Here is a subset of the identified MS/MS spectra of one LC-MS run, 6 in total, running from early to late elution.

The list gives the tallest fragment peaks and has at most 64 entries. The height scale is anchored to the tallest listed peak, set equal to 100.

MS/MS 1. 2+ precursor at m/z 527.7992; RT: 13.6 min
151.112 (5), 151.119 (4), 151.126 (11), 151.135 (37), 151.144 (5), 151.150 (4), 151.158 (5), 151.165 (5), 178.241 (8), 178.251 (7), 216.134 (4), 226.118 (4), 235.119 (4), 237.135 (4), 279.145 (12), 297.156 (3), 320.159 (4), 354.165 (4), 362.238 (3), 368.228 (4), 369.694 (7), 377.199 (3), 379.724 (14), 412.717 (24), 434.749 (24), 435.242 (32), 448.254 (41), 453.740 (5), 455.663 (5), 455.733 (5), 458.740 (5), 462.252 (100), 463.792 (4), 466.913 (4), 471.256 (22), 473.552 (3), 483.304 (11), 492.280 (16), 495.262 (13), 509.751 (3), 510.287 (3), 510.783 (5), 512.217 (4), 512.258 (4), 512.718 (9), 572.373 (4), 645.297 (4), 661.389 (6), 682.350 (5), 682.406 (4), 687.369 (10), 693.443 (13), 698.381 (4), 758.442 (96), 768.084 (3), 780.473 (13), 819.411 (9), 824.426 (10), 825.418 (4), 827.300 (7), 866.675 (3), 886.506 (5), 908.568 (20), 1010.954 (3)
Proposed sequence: APQPHRHVL
ID confidence: 0.99
Identified fragments:
226.118: int PQ
235.119: int PH
237.135: int HV
279.145: b3-H2O
297.156: b3
368.228: y3
379.724: y6 2+
412.717: b7 2+
435.242: y7-NH3 2+
453.740: b8-NH3 2+
462.252: b8 2+
492.280: y8 2+
661.389: y5
687.369: b6
758.442: y6
824.426: b7
886.506: y7

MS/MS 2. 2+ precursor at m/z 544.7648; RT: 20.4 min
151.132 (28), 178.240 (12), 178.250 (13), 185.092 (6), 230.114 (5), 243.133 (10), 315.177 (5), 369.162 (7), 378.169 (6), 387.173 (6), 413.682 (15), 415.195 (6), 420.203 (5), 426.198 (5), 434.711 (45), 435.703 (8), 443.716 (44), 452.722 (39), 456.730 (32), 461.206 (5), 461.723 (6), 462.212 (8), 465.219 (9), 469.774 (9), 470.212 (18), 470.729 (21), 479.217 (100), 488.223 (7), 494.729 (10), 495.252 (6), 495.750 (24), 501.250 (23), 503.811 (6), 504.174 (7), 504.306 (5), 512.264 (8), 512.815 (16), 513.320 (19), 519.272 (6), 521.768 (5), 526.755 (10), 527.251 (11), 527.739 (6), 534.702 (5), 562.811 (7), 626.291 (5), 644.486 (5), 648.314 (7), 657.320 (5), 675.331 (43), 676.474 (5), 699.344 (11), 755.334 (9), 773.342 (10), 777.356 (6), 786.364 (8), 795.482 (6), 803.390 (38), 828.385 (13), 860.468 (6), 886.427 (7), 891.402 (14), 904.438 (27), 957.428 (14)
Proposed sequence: SPTQEREEL
ID confidence: 0.99
Identified fragments:
185.092: b2
230.114: int TQ
243.133: y2-H2O
415.195: int ERE
443.716: y7-H2O 2+
452.722: y7 2+
470.212: b8-H2O 2+
479.217: b8 2+
501.250: y8 2+
657.320: y5-H2O
675.331: y5
699.344: b6
786.364: y6-NH3
803.390: y6
828.385: b7
886.427: y7-H2O
904.438: y7
957.428: b8
Looks chimeric with: TPNEERNVM, charge 2, m/z 545.25; its peaks: y4 519.272, y5 648.314, y6 777.356, y7 891.402

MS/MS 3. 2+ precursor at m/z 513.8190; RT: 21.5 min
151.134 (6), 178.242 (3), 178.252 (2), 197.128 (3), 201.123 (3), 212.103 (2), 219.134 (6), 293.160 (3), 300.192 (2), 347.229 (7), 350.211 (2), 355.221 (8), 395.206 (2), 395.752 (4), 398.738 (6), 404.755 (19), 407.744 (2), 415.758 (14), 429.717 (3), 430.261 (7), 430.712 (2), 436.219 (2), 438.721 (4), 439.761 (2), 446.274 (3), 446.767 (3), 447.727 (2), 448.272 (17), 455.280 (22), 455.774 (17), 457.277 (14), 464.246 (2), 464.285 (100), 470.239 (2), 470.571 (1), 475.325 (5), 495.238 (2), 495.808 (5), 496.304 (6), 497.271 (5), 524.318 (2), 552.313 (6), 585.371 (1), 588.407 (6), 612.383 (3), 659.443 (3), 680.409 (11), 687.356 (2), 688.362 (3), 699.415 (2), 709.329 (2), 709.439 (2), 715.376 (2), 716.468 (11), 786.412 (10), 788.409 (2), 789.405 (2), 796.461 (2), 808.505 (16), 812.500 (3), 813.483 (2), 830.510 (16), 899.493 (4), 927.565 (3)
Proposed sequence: VPNGALKKSL
ID confidence: 0.99
Identified fragments:
197.128: b2
201.123: y2-H2O
212.103: int PN
219.134: y2
293.160: b3-H2O
347.229: y3
395.752: b8-H2O 2+
404.755: b8 2+
415.758: y8 2+
439.761: b9-NH3 2+
448.272: b9 2+
455.280: y9-H2O 2+
455.774: y9-NH3 2+
464.285: y9 2+
475.325: y4
524.318: a6
552.313: b6
588.407: y5
659.443: y6
680.409: b7
716.468: y7
808.505: b8
812.500: y8-H2O
813.483: y8-NH3
830.510: y8
927.565: y9

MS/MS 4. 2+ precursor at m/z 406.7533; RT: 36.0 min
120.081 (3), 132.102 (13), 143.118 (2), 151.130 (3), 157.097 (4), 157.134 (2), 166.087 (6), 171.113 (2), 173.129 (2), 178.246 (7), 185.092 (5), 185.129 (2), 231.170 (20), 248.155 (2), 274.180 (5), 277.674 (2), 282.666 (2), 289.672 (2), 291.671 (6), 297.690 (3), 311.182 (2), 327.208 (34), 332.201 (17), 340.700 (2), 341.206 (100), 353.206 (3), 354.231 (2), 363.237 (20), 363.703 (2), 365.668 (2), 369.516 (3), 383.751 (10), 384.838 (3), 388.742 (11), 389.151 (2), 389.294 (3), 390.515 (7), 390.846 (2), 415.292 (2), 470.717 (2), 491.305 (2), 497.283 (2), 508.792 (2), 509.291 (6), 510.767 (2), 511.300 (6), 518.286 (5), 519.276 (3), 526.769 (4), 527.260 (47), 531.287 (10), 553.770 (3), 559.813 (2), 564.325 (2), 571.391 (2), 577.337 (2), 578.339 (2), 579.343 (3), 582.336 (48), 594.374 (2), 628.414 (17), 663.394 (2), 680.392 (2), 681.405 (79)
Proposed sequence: SPGRLAVL
ID confidence: 0.99
Identified fragments:
132.102: y1
143.118: int AV-CO
157.097: a2
157.134: int LA-CO
171.113: int AV
185.092: b2
185.129: int LA
231.170: y2
282.666: b6-H2O 2+
291.671: b6 2+
311.182: int PGR
332.201: b7-H2O 2+
341.206: b7 2+
363.237: y7 2+
415.292: y4
511.300: b5
564.325: b6-H2O
571.391: y5
582.336: b6
594.374: int PGRLAV
628.414: y6
663.394: b7-H2O
681.405: b7

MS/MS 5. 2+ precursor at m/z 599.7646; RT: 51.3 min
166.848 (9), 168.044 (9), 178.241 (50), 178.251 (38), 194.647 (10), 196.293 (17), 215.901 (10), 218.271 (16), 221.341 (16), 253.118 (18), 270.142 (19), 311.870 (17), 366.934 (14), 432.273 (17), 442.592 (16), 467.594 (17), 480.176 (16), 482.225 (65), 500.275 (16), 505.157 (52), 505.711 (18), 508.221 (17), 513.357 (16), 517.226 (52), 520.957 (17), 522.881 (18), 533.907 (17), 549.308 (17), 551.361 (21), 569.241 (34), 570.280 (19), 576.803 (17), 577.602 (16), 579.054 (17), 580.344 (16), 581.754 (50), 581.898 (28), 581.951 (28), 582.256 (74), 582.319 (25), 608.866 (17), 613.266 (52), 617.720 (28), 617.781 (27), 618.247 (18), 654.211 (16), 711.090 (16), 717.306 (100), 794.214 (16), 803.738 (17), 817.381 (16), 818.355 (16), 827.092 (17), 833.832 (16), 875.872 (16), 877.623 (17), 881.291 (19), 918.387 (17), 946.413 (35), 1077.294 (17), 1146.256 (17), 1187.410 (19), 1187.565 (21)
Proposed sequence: QPM[Oxidation]NVMTQSF
ID confidence: 0.85
Identified fragments:
253.118: y2
482.225: y4
569.241: b5-NH3
613.266: y5
717.306: b6
818.355: b7
946.413: b8

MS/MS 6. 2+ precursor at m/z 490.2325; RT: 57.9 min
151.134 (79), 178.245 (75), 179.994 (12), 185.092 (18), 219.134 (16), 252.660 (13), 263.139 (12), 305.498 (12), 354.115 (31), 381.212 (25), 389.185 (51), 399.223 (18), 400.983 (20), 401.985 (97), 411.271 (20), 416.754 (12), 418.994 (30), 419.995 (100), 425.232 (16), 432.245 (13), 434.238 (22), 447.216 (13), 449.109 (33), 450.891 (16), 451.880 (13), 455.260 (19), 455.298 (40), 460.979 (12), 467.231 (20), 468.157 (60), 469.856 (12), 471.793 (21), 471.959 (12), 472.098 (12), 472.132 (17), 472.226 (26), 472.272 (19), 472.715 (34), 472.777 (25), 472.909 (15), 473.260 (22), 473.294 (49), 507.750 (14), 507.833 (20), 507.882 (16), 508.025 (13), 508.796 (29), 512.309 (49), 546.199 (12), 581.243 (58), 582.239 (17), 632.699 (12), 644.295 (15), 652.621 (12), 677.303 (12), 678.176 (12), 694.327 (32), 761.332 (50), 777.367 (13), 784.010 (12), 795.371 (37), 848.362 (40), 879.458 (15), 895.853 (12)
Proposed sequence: SPTSDATTSL
ID confidence: 0.90
Identified fragments:
185.092: b2
219.134: y2
694.327: y7
761.332: b8
777.367: y8-H2O
795.371: y8
848.362: b9

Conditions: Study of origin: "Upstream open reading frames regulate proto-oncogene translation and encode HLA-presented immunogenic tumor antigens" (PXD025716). The sample analysed here came from Homo sapiens. Sample conditions: material: CD34-enriched hematopoietic progenitor cells from mobilized blood; clinical group: benign (no hematological malignancy); extract: HLA class I peptides (W6/32 immunoaffinity); method: nano-LC-MS/MS, Orbitrap Fusion Lumos, CID, positive. The peptides went into the measurement without being digested by a protease. Fragmentation type: CID.